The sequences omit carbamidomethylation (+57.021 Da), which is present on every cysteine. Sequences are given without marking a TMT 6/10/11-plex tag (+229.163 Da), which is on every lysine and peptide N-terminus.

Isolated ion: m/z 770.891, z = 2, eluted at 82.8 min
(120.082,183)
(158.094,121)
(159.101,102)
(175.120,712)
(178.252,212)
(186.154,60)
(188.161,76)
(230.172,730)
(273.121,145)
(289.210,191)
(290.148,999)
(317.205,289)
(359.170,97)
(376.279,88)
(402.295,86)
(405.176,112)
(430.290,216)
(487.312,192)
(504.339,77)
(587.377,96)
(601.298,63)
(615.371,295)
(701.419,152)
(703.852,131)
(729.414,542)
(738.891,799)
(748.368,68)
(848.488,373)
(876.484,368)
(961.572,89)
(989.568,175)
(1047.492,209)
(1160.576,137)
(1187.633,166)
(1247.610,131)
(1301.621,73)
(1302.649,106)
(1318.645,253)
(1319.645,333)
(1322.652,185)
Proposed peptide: SLGQNFLM[Oxidation]DDR
Confidence: 99%
Modified residues: oxidation on M8
Molecular formula: C62[13C]4H106N17[15N]O22S
Monoisotopic mass: 1539.7554 Da
Explained intensity: 80%
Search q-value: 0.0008
From protein: Ribosomal RNA small subunit methyltransferase A (rsmA, B8FY38)
Residues: 21-31
Order not shown by the fragments: none
Peak annotations: 175.120 -> y1; 290.148 -> y2; 405.176 -> y3; 317.205 -> b1; 430.290 -> b2; 487.312 -> b3; 615.371 -> b4; 729.414 -> b5; 876.484 -> b6; 989.568 -> b7; 158.094 -> y1-NH3; 273.121 -> y2-NH3; 601.298 -> y5-CH4SO; 748.368 -> y6-CH4SO; 1047.492 -> y9-CH4SO; 1160.576 -> y10-CH4SO; 1187.633 -> b9-CH4SO; 289.210 -> a1; 402.295 -> a2; 587.377 -> a4; 701.419 -> a5; 848.488 -> a6; 961.572 -> a7; 738.891 -> parent-CH4SO(2+); 120.082 -> imm. F; 230.172 -> cleaved tag

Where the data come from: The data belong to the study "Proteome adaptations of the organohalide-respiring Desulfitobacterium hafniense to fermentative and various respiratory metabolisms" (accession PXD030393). Origin (species): Desulfitobacterium hafniense DCB-2. The enzyme used for digestion was trypsin. The peptide ions were fragmented by HCD; the mass spectrometer was Orbitrap Fusion Lumos.